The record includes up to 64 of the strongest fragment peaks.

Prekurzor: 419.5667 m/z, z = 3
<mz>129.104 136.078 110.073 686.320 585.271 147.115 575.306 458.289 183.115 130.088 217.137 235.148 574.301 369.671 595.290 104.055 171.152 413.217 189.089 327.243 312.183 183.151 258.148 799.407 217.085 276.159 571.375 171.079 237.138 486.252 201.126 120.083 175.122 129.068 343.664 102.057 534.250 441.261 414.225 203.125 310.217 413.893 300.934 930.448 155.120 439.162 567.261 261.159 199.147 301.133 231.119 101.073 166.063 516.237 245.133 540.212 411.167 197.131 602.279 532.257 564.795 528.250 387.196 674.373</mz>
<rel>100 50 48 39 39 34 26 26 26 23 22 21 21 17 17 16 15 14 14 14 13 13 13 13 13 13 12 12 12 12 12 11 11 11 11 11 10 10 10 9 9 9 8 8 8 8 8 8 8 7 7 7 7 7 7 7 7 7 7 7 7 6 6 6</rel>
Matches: {"KVVMLTGDHEK": "confident"}
Modified residues: none | Monoisotopic mass: 1255.6595 Da | Precursor mass error: +14.9 ppm | Share of listed intensity explained: 52% | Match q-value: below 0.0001 | Observed mass: 1255.678 Da | Order not fixed by the main ion series: none
Matched peaks: 147.12 -> y1+ | 276.16 -> y2+ | 413.22 -> y3+ | 528.25 -> y4+ | 585.27 -> y5+ | 686.32 -> y6+ | 343.66 -> y6++ | 799.41 -> y7+ | 930.45 -> y8+ | 564.80 -> y10++ | 327.24 -> b3+ | 458.29 -> b4+ | 571.38 -> b5+ | 129.10 -> y1-H2O+ | 130.09 -> y1-NH3+ | 258.15 -> y2-H2O+ | 567.26 -> y5-H2O+ | 310.22 -> b3-NH3+ | 155.12 -> b3-H2O++ | 441.26 -> b4-NH3+ | 414.23 -> b8-NH3++ | 413.89 -> precursor-NH3+++ | 411.17 -> internal-TGDH | 439.16 -> internal-GDHE | 102.06 -> imm. E | 104.06 -> imm. M | 110.07 -> imm. H

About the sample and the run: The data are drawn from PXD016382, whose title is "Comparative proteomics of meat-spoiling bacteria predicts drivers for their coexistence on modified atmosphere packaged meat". Conditions of this sample: material: bacterial cells; medium: meat simulation medium; time: exponential growth phase. Digestion was done with trypsin. Peptides were fragmented with HCD and the spectra were recorded on Q Exactive HF-X.